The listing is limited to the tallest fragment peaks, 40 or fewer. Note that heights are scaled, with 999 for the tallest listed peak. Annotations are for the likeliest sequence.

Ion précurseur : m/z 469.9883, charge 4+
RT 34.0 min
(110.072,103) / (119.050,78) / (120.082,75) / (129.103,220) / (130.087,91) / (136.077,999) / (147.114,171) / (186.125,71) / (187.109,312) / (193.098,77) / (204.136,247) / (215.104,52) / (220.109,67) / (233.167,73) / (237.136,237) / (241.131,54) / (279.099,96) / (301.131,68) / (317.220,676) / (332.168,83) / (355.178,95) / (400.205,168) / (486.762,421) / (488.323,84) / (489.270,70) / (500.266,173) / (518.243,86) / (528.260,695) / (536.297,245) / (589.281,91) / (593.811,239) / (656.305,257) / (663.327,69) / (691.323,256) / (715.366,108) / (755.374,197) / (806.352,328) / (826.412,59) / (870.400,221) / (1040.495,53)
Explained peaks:
- y1 +K, 147.114
- y2 +G, 204.136
- y3 +L, 317.220
- y5 +GD, 489.270
- y7 +PE, 715.366
- y9++ +TR, 486.762
- y10++ +V, 536.297
- y11++ +N(+0.98), 593.811
- b2 +VH, 237.136
- b3 +Y, 400.205
- b5 +AG, 528.260
- b6 +Y, 691.323
- b7 +N(+0.98), 806.352
- y1-H2O, 129.103
- y1-NH3, 130.087
- y2-H2O, 186.125
- y2-NH3, 187.109
- a5, 500.266
- a6, 663.327
- internal-N(+0.98)V, 215.104
- internal-YN(+0.98), 279.099
- internal-HY, 301.131
- immonium H, 110.072
- immonium Y, 136.077
Proposed peptide: VHYAGYN(+0.98)VTRPEGDLGK [confident]
PTMs: deamidation on N7
Calculated monoisotopic mass: 1875.9115 Da
Precursor error: +6.7 ppm
Bond coverage: 11 of 16
Protein: Beta-1,4-galactosyltransferase 6 (B4GALT6, Q9UBX8)
Residues: 301-317
Protein's organism: Homo sapiens
Precursor neutral mass: 1875.924 Da

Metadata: Organism: Homo sapiens. The protein sample was treated with trypsin for digestion. Fragmentation type: HCD.